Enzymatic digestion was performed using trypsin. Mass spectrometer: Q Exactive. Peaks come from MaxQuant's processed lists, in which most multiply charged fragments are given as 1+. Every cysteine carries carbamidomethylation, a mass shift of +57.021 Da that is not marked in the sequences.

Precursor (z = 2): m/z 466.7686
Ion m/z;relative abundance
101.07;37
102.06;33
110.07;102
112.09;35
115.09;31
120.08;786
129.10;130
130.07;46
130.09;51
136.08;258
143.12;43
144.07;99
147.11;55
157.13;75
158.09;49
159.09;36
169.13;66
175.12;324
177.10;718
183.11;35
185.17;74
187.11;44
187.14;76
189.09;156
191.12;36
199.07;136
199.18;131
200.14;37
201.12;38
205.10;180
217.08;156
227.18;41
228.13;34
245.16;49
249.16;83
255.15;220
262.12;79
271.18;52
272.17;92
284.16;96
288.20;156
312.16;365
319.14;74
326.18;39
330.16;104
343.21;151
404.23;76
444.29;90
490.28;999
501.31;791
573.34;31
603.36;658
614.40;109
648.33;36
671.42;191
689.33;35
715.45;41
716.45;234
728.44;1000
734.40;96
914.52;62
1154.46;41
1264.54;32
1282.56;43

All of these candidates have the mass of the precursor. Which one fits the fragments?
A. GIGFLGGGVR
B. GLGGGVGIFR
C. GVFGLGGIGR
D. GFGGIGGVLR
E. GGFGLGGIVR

Choice D (GFGGIGGVLR). How many b and y ions match? 2 for A, 2 for B, 1 for C, 10 for D and 7 for E.

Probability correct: 99%
Peaks accounted for: 112.09 (immonium R-NH3), 120.08 (immonium F), 158.09 (y1-NH3+), 175.12 (y1+), 177.10 (a2+), 205.10 (b2+), 228.13 (int. GGI), 262.12 (b3+), 271.18 (y2-NH3+), 288.20 (y2+), 319.14 (b4+), 444.29 (y4+), 501.31 (y5+), 614.40 (y6+), 671.42 (y7+), 728.44 (y8+)